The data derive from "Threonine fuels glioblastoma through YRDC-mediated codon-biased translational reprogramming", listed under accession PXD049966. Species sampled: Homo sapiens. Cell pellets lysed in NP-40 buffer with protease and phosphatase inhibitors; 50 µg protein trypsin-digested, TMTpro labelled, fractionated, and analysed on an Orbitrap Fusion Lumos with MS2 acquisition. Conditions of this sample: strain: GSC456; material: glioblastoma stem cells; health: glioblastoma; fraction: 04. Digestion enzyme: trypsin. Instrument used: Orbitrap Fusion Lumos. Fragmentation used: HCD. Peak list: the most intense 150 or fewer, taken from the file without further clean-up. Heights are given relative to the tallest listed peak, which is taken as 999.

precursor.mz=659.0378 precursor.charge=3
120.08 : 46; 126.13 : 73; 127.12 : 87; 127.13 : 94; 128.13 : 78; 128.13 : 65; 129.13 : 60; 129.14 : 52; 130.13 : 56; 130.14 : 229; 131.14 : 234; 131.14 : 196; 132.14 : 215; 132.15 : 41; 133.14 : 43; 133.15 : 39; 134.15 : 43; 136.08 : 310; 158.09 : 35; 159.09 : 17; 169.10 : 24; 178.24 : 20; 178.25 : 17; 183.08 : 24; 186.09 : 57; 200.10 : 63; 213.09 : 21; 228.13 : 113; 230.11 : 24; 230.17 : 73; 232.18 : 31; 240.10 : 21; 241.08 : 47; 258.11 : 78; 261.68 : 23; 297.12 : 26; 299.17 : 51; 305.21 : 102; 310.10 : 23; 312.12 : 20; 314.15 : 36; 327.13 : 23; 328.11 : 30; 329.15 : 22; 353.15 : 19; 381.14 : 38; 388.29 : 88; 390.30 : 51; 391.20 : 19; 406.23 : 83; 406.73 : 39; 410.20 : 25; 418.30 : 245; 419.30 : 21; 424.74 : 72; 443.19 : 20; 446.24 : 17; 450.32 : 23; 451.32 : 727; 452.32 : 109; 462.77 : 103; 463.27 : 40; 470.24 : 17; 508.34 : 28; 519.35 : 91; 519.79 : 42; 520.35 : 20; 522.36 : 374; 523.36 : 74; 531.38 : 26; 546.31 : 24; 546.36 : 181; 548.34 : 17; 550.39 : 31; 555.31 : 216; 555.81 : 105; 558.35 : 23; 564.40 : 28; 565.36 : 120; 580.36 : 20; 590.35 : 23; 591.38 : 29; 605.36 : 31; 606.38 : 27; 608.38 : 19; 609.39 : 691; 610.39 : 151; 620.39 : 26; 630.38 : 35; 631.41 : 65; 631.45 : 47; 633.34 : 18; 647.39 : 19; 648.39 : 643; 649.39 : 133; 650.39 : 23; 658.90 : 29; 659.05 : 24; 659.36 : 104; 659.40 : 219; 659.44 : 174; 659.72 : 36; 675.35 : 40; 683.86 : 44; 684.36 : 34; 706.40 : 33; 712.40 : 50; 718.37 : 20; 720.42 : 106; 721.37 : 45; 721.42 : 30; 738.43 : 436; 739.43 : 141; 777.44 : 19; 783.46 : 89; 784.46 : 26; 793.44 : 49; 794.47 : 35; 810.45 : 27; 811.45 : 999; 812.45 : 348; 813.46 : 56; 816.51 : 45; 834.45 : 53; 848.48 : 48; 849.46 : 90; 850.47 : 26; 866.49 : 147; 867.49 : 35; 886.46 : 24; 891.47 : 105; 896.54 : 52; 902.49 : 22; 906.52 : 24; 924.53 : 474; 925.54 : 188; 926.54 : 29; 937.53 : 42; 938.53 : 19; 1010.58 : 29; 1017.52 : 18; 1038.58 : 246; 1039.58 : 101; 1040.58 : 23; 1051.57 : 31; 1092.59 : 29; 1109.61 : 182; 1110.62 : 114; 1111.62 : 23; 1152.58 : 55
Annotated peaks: 126.13 reporter ion, 127.12 reporter ion, 127.13 reporter ion, 128.13 reporter ion, 128.13 reporter ion, 129.13 reporter ion, 129.14 reporter ion, 130.13 reporter ion, 130.14 reporter ion, 131.14 reporter ion, 131.14 reporter ion, 132.14 reporter ion, 132.15 reporter ion, 133.14 reporter ion, 133.15 reporter ion, 134.15 reporter ion, 136.08 imm(Y), 158.09 internal NA-CO, 186.09 internal NA, 200.10 internal AQ, 228.13 internal LN, 230.11 internal QE-CO, 240.10 internal QE-H2O, 258.11 internal QE, 261.68 y2++, 299.17 internal LNA, 305.21 intact tag, 314.15 internal NAQ, 329.15 internal AQE, 390.30 a1, 391.20 internal YLN, 418.30 b1, 419.30 b1 M+1, 424.74 y5-H2O++, 443.19 internal NAQE, 451.32 y1, 452.32 y1 M+1, 519.35 b2, 520.35 b2 M+1, 522.36 y2, 523.36 y2 M+1, 591.38 y3-H2O, 609.39 y3, 610.39 y3 M+1, 620.39 a3, 630.38 b3-H2O, 648.39 b3, 649.39 b3 M+1, 650.39 b3 M+2, 720.42 y4-H2O, 721.42 y4-H2O M+1, 738.43 y4, 739.43 y4 M+1, 783.46 a4, 784.46 a4 M+1, 793.44 b4-H2O, 811.45 b4, 812.45 b4 M+1, 813.46 b4 M+2, 848.48 y5-H2O, 849.46 y5-NH3, 850.47 y5-NH3 M+1, 866.49 y5, 867.49 y5 M+1, 896.54 a5, 906.52 b5-H2O, 924.53 b5, 925.54 b5 M+1, 926.54 b5 M+2, 937.53 y6, 938.53 y6 M+1, 1010.58 a6, 1038.58 b6, 1039.58 b6 M+1, 1040.58 b6 M+2, 1051.57 y7, 1092.59 b7-NH3, 1109.61 b7, 1110.62 b7 M+1, 1111.62 b7 M+2
Sequence: (+304.21)-ITEYLNAQESAK(+304.21) (firm, 99%)
Modifications: a TMTpro tag on the N-terminus and a TMTpro tag on K12 | Molecular formula: C75[13C]14H145N17[15N]4O28 | Calculated mass: 1974.0919 Da | Error: -0.2 ppm | Intensity explained: 76% | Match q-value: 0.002 | Source protein: Staphylococcal nuclease domain-containing protein 1 (SND1, Q7KZF4) | Location: 875-886 | Species: Homo sapiens | Neutral mass: 1974.092 Da | Peptide ends: one end was not made by the enzyme | Order not shown by the fragments: none